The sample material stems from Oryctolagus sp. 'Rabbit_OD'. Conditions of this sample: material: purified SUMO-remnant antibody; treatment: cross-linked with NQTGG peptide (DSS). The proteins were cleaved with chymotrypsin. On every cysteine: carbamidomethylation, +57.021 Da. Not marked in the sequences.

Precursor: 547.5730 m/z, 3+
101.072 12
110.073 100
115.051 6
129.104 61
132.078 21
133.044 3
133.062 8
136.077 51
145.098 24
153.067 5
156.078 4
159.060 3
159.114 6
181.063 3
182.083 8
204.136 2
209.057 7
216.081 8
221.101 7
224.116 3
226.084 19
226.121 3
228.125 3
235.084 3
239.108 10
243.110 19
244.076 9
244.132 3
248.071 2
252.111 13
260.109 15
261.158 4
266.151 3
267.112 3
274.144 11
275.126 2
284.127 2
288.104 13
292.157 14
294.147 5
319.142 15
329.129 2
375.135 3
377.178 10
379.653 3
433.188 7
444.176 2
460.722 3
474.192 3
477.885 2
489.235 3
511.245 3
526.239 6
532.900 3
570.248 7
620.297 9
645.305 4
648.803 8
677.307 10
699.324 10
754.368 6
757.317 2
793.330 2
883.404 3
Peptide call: (+26.02)-TCSVM(+15.99)HEALHNHY
Posterior probability: 85%
Error: +6.1 ppm
Cleavages seen: 9 of 12
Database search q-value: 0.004
Peaks accounted for: 110.07 (immonium H), 133.04 (immonium C(cam)), 136.08 (immonium Y), 182.08 (y1), 260.11 (a2), 288.10 (b2), 319.14 (y2), 375.14 (b3), 379.65 (b6^2), 433.19 (y3), 444.18 (b7^2), 526.24 (parent-CH4SO^3), 570.25 (y4), 645.31 (y11-CH4SO^2), 677.31 (y11^2), 754.37 (y6), 757.32 (y12^2), 883.40 (y7)